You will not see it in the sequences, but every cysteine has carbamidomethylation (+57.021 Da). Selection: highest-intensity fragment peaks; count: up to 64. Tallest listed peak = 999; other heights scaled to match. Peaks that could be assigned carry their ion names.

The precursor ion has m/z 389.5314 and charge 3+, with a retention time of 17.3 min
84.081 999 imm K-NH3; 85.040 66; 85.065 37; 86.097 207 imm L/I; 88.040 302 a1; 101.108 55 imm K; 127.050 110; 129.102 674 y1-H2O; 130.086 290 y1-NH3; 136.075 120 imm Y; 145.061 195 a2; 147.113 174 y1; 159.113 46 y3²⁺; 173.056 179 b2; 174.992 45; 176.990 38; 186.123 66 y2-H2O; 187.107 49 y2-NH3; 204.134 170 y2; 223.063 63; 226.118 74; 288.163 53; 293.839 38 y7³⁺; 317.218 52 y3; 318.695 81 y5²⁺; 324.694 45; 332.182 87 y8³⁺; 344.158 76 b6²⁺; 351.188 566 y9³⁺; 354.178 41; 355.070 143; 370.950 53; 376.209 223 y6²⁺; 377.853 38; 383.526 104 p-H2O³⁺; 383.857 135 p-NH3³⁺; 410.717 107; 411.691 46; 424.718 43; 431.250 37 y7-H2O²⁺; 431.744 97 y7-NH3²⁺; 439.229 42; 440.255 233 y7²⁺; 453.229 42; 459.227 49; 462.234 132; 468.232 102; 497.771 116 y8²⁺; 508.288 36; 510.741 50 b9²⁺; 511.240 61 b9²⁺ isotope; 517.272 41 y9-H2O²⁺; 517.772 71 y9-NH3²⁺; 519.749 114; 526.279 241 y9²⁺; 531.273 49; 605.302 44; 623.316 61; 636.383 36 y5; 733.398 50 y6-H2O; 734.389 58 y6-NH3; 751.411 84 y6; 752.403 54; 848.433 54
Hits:
#1 DGDKDRYLGK (confidence 99%)
Elemental formula: C49H79N15O18
Intensity explained: 77%
Protein match: Enolase (eno, A0ABN3ZFQ3)
Residues: 53-62
Taxon: Bacillus atrophaeus
Neutral mass: 1165.572 Da
Residues the ladder does not order: none

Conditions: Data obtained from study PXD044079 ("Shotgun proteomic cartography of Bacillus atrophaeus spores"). organism=Bacillus atrophaeus ATCC 9372. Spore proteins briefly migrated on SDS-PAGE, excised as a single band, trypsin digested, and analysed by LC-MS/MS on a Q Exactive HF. Peptides were generated by digestion with trypsin. Mass spectrometer used: Q Exactive HF.